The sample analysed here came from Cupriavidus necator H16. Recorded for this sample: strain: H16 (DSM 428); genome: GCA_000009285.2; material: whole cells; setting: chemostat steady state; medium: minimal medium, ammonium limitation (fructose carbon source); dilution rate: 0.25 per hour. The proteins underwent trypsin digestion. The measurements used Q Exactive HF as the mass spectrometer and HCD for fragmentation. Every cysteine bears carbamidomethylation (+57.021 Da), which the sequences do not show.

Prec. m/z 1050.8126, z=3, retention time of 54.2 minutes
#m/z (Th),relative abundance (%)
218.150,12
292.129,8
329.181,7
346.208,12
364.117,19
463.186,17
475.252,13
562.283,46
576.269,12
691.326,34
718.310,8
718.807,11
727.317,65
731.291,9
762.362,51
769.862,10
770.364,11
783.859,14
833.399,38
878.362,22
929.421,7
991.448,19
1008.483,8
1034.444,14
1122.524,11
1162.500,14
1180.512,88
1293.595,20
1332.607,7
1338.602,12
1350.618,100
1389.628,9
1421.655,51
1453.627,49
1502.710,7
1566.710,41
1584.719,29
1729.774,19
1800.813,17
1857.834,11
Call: TDM(+15.99)VIFRENSEDIYAGIEW(+31.99)AAESEQAK, probability 90%
Elemental formula: C135H204N34O51S; Theoretical neutral mass: 3149.4135 Da; Precursor mass error: +0.8 ppm; Matched intensity: 95%; Backbone bonds with an ion: 19 of 26; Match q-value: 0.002; Observed mass: 3149.416 Da
Annotated peaks: y2 (218.150); internal-YAG (292.129); y3-NH3 (329.181); y3 (346.208); b3 (364.117); b4 (463.186); y4 (475.252); y5 (562.283); b5 (576.269); y6 (691.326); b12-H2O 2+ (718.310); b12-NH3 2+ (718.807); b12 2+ (727.317); y7 (762.362); b13 2+ (783.859); y8 (833.399); b16 2+ (929.421); b8-NH3 (991.448); b8 (1008.483); y9-NH3 (1034.444); b9 (1122.524); y10-H2O (1162.500); y10 (1180.512); y11 (1293.595); y12-H2O (1332.607); b11 (1338.602); y12 (1350.618); b12-CH4SO (1389.628); y13 (1421.655); b12 (1453.627); b13-CH4SO (1502.710); b13 (1566.710); y14 (1584.719); b14 (1729.774); b15 (1800.813); b16 (1857.834)